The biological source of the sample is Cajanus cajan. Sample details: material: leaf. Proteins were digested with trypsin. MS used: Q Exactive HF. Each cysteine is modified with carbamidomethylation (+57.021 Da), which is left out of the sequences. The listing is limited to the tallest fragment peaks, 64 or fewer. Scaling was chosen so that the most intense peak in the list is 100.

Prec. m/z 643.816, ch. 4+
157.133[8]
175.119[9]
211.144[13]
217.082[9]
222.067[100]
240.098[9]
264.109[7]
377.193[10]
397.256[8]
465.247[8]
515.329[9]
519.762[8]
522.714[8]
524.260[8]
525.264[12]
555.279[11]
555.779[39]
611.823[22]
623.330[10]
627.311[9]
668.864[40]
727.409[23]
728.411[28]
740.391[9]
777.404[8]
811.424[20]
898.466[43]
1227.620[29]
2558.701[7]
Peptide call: SKDSNDGTEQALVSELSALDDHLK
Reliability: fairly high, 90%
Explained intensity: 24%
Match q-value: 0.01
Neutral mass: 2571.235 Da
Peak assignments: 397.26 y3+ | 522.71 b10-H2O++ | 627.31 y5+ | 740.39 y6+ | 811.42 y7+ | 898.47 y8+ | 1227.62 y11+